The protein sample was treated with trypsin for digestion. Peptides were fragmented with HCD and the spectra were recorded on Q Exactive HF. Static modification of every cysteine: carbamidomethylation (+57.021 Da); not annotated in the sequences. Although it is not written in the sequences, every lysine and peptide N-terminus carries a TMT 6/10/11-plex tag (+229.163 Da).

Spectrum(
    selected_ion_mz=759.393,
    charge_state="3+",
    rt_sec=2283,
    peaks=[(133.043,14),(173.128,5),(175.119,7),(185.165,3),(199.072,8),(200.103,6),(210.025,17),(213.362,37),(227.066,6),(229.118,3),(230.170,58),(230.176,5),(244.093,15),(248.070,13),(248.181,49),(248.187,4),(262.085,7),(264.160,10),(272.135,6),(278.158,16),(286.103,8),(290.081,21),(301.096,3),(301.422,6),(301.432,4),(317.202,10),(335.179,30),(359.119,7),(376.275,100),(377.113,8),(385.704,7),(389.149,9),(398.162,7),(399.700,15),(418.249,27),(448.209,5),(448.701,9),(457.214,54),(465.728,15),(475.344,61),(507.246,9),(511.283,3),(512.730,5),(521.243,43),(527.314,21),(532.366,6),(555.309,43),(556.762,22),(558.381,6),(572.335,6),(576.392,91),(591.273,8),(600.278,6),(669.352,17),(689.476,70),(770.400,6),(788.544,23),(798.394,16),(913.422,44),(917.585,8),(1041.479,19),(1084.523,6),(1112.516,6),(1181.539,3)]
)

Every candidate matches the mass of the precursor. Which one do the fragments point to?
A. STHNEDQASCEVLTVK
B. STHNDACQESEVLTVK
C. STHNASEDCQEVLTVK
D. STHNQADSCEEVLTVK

A = STHNEDQASCEVLTVK.

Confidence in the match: very high
Peaks accounted for: {"imm C(cam)": 133.043, "internal-QA": 200.103, "internal-EV": 229.118, "whole tag": 230.170, "internal-NE": 244.093, "internal-SC": 248.070, "internal-CE-CO": 262.085, "b3^2": 278.158, "internal-CE": 290.081, "b1": 317.202, "b4^2": 335.179, "internal-NED": 359.119, "y1": 376.275, "internal-SCE": 377.113, "internal-CEV": 389.149, "b5^2": 399.700, "b2": 418.249, "b6-H2O^2": 448.209, "b6-NH3^2": 448.701, "b6^2": 457.214, "y2": 475.344, "b7-NH3^2": 512.730, "b7^2": 521.243, "a3": 527.314, "b3": 555.309, "b8^2": 556.762, "y3-H2O": 558.381, "y3": 576.392, "b9-H2O^2": 591.273, "b9^2": 600.278, "b4": 669.352, "y4": 689.476, "a5": 770.400, "y5": 788.544, "b5": 798.394, "b6": 913.422, "y6": 917.585, "b7": 1041.479, "a8": 1084.523, "b8": 1112.516, "b9-H2O": 1181.539}